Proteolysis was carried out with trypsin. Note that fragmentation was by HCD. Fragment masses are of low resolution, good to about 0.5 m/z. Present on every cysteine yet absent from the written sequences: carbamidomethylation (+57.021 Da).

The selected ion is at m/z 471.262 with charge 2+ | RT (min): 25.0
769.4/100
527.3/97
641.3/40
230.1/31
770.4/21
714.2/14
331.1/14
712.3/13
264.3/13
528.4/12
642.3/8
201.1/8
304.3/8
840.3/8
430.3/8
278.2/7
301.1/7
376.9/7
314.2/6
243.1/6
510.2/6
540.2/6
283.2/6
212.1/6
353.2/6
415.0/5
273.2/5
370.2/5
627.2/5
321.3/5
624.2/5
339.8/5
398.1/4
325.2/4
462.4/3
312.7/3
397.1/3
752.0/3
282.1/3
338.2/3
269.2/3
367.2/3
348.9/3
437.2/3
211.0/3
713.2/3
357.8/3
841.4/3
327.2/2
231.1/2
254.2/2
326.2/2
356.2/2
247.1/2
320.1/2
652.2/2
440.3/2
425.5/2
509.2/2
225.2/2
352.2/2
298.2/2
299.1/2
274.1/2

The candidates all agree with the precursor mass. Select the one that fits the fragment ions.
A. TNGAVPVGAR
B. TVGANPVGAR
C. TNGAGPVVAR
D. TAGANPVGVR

The answer is D. Ion matches (b and y): 3 for A, 3 for B, 2 for C and 13 for D.

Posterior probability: 0.99
Peak identities:
212.1	b3-H2O+
230.1	b3+
264.3	y5++
273.2	a4+
274.1	y2+
283.2	b4-H2O+
301.1	b4+
314.2	y3-NH3+
331.1	y3+
397.1	b5-H2O+
398.1	b5-NH3+
415.0	b5+
430.3	y4+
510.2	y5-NH3+
527.3	y5+
528.4	y5+ M+1
624.2	y6-NH3+
641.3	y6+
642.3	y6+ M+1
712.3	y7+
713.2	y7+ M+1
769.4	y8+
770.4	y8+ M+1
840.3	y9+
841.4	y9+ M+1